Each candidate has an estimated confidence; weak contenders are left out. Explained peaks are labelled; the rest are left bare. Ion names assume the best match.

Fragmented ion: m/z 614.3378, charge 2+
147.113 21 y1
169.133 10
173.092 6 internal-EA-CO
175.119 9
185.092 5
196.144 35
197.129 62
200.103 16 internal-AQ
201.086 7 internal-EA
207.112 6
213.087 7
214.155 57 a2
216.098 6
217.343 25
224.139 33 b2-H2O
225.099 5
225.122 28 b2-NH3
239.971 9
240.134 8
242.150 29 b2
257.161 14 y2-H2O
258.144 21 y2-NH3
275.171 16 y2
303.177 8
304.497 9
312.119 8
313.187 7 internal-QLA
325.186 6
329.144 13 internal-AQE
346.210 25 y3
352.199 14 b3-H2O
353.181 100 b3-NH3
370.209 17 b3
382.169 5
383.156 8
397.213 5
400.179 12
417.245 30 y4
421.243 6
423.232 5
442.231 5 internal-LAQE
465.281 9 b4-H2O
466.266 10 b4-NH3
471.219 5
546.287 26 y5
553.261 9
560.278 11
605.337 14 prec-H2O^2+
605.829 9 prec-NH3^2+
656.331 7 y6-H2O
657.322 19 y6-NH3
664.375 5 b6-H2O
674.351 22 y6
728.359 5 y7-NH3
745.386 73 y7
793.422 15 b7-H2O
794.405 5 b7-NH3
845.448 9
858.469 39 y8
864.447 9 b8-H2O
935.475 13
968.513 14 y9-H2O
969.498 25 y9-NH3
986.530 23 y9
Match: QLQLAQEAAQK
Confidence: 0.99
Mods: none | Chemical formula: C52H90N16O18 | Calculated monoisotopic mass: 1226.6619 Da | Share of listed intensity explained: 72% | Bonds covered: 9 of 10 | Protein match: Plectin (PLEC, Q15149) | Protein positions: 2172-2182 | Species: Homo sapiens | Measured neutral mass: 1226.661 Da | Residues whose order the peaks leave open: Q1-L2

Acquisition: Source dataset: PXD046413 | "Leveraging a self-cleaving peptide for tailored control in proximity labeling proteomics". Species sampled: Homo sapiens. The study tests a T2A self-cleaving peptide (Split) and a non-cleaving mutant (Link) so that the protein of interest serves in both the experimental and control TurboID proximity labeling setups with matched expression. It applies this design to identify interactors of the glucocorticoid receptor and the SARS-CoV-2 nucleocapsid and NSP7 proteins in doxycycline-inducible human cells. Digestion protease: trypsin. Instrument for these spectra: Q Exactive HF. Fragment peaks have been charge-reduced to 1+ wherever their charge could be determined.